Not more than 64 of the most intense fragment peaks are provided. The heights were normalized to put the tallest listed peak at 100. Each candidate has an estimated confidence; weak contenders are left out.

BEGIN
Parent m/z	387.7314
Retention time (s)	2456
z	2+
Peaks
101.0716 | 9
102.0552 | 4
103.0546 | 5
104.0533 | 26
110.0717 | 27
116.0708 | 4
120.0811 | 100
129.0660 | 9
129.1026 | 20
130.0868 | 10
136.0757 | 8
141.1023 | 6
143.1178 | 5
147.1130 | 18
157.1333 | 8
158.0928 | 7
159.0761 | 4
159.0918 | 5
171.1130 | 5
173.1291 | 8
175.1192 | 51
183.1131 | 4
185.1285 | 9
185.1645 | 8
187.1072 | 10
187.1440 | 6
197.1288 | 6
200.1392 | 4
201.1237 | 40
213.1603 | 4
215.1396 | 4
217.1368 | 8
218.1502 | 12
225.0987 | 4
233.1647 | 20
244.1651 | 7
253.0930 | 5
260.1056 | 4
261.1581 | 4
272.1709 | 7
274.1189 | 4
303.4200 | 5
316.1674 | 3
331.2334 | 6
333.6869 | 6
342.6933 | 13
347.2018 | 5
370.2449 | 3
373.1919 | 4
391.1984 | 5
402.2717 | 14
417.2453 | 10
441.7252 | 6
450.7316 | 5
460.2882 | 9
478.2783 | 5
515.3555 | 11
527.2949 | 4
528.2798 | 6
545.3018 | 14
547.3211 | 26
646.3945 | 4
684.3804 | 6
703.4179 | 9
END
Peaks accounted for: y1 at 147.1130, y2 at 218.1502, y3 at 331.2334, y4 at 402.2717, y5 at 515.3555, y6 at 646.3945, y7 at 703.4179, b2 at 129.0660, b3 at 260.1056, b4 at 373.1919, y1-H2O at 129.1026, y1-NH3 at 130.0868, y2-H2O at 200.1392, y2-NH3 at 201.1237, a2 at 101.0716, internal-MIA at 316.1674, imm(M) at 104.0533
Match: AGMIALAK [confident]
Formula: C34H63N9O9S
Theoretical neutral mass: 773.4469 Da
Error: +1.7 ppm
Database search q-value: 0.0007
Order not shown by the fragments: none
Further peaks fit a co-eluting peptide: FITDHSITAR, 3+, precursor 387.54. Ions: y1 at 175.1192, b2 at 261.1581, y3 at 347.2018, y4 at 460.2882, y5 at 547.3211, y6 at 684.3804

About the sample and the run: Proteolysis was carried out with trypsin. The spectra were recorded with HCD fragmentation.